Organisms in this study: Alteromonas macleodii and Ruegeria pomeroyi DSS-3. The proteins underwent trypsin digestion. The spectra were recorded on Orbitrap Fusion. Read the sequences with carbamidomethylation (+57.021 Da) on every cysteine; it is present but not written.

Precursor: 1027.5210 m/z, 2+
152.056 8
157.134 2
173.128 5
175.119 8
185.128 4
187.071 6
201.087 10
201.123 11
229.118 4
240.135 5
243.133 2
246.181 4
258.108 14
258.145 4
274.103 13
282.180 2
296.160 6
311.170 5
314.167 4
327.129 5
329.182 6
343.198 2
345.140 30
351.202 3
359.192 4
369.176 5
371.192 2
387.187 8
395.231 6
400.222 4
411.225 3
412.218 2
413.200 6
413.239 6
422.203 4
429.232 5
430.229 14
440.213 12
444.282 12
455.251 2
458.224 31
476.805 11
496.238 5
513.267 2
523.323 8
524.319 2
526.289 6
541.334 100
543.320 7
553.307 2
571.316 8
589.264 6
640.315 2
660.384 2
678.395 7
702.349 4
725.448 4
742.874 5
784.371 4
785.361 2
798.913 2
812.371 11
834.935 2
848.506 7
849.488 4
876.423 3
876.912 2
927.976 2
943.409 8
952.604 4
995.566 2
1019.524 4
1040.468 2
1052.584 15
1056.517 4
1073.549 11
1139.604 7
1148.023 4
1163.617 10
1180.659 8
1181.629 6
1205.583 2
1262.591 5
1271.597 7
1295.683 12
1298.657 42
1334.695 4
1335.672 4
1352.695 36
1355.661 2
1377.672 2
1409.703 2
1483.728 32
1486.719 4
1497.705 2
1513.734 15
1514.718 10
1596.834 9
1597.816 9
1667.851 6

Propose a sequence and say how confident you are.
ISGEALMGDQGFGLHPPTVK, probability 99%

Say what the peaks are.
- 541.33: y5
- 1352.70: y13
- 1483.73: y14
- 458.22: b5
- 345.14: internal SGEA
- 1052.58: y10
- 258.11: internal GEA
- 430.23: a5
- 274.10: internal SGE
- 440.21: b5-H2O
- 1295.68: y12
- 444.28: y4
- 201.12: b2
- 201.09: internal EA
- 1163.62: y11-NH3
- 1596.83: y15
- 523.32: y5-H2O
- 1180.66: y11
- 387.19: b4
- 571.32: b6
- 678.40: y6
- 848.51: y8
- 395.23: internal PPTV
- 1667.85: y16
- 187.07: internal GE
- 296.16: internal PPT
- 240.14: b3-H2O
- 369.18: b4-H2O
- 173.13: a2
- 258.15: b3
- 702.35: b7
- 246.18: y2
- 359.19: a4
- 185.13: internal AL
- 1335.67: y13-NH3
- 1334.70: y13-H2O
- 995.57: y9
- 371.19: internal GEAL
- 157.13: internal AL-CO
- 660.38: y6-H2O
- 798.91: y15++

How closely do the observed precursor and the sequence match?
Calc. m/z 1027.5224, error -1.4 ppm.

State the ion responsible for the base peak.
The m/z 541.334 peak is y5, meaning the last 5 residues (PPTVK), charge 1+.